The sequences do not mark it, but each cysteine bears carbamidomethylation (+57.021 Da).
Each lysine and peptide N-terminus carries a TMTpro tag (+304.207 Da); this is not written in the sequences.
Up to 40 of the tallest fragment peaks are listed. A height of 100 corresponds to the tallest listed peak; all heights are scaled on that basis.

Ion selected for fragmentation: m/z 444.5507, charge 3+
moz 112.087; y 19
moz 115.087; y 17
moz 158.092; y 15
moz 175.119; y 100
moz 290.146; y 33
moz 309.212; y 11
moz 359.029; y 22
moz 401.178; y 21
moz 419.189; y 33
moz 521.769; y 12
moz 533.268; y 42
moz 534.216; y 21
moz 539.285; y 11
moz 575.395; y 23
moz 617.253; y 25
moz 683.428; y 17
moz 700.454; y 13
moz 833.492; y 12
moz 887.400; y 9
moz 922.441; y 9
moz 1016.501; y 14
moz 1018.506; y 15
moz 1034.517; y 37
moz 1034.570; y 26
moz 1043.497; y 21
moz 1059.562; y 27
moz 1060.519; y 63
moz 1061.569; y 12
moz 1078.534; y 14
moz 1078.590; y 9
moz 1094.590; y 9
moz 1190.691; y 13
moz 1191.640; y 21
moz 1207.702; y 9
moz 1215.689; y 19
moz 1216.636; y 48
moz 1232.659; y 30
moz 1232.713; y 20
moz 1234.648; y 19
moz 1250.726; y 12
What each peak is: 112.087 -> R-NH3 immonium, 158.092 -> y1-NH3, 175.119 -> y1, 290.146 -> y2, 309.212 -> b2^2+, 401.178 -> y3-H2O, 419.189 -> y3, 534.216 -> y4, 617.253 -> y5-H3PO4, 700.454 -> b3-H3PO4
What it could be:
1) RRT(+79.97)DEDR, 99%
Elemental formula: C43[13C]7H88N17[15N]2O21P; Theoretical neutral mass: 1330.6315 Da; Mass error: -0.9 ppm; Matched intensity: 32%; Cleavages seen: 5 of 6; Protein: RNA-binding protein FXR2 (Fxr2, Q9WVR4); Position in protein: 552-558; Taxon: Mus musculus; Residues the ladder does not order: R1-R2

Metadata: Biological source: Mus musculus. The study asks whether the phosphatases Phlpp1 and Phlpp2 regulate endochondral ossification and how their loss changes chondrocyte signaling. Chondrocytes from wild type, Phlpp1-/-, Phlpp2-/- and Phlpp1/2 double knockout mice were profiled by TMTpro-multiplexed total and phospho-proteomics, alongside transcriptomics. The sample: material: chondrocytes; extract: phosphopeptide enriched (Fe-NTA); fraction: 03. Protease used: trypsin. The measurements were made on Orbitrap Fusion Lumos.